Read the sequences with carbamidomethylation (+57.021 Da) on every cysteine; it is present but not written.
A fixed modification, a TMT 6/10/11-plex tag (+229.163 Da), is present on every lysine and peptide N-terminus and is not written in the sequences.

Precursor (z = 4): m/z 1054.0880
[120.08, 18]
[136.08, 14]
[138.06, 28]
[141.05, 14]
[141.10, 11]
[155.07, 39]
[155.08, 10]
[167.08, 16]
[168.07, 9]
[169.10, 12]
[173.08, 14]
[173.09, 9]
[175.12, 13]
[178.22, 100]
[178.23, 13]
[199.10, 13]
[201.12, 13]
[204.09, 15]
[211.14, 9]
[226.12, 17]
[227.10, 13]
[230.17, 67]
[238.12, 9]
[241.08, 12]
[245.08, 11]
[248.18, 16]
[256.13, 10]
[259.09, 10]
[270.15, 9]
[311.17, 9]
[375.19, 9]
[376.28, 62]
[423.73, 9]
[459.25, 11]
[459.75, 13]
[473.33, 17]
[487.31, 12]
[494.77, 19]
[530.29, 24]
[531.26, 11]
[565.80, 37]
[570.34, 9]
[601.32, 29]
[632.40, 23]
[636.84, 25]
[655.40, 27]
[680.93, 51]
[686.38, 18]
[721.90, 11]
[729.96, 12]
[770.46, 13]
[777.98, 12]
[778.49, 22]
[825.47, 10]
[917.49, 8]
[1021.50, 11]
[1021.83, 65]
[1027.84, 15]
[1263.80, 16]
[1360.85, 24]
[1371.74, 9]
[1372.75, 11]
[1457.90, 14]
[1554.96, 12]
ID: GSSGASVAAAAAAAVAVVESMVTATEVAPPPPPVEVPIRK
Assignment confidence: uncertain
Other possibilities: none in contention
Precursor neutral mass: 4212.323 Da
Peaks accounted for:
[120.08, 18] ?
[136.08, 14] ?
[138.06, 28] ?
[141.05, 14] ?
[141.10, 11] ?
[155.07, 39] ?
[155.08, 10] ?
[167.08, 16] ?
[168.07, 9] ?
[169.10, 12] ?
[173.08, 14] ?
[173.09, 9] ?
[175.12, 13] ?
[178.22, 100] ?
[178.23, 13] ?
[199.10, 13] ?
[201.12, 13] ?
[204.09, 15] ?
[211.14, 9] ?
[226.12, 17] ?
[227.10, 13] ?
[230.17, 67] intact tag
[238.12, 9] ?
[241.08, 12] ?
[245.08, 11] ?
[248.18, 16] ?
[256.13, 10] ?
[259.09, 10] ?
[270.15, 9] ?
[311.17, 9] ?
[375.19, 9] ?
[376.28, 62] y1
[423.73, 9] ?
[459.25, 11] ?
[459.75, 13] ?
[473.33, 17] ?
[487.31, 12] ?
[494.77, 19] ?
[530.29, 24] ?
[531.26, 11] ?
[565.80, 37] ?
[570.34, 9] ?
[601.32, 29] ?
[632.40, 23] y9^2+
[636.84, 25] ?
[655.40, 27] ?
[680.93, 51] y10^2+
[686.38, 18] ?
[721.90, 11] ?
[729.96, 12] ?
[770.46, 13] ?
[777.98, 12] y12^2+
[778.49, 22] ?
[825.47, 10] ?
[917.49, 8] b9
[1021.50, 11] ?
[1021.83, 65] ?
[1027.84, 15] ?
[1263.80, 16] y9
[1360.85, 24] y10
[1371.74, 9] b15
[1372.75, 11] b15 13C
[1457.90, 14] y11
[1554.96, 12] y12

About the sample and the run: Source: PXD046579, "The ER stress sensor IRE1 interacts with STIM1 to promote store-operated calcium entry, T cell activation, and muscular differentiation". The biological material was derived from Mus musculus. Peptides were generated by digestion with trypsin. Recorded with HCD fragmentation (instrument: Orbitrap Fusion Lumos).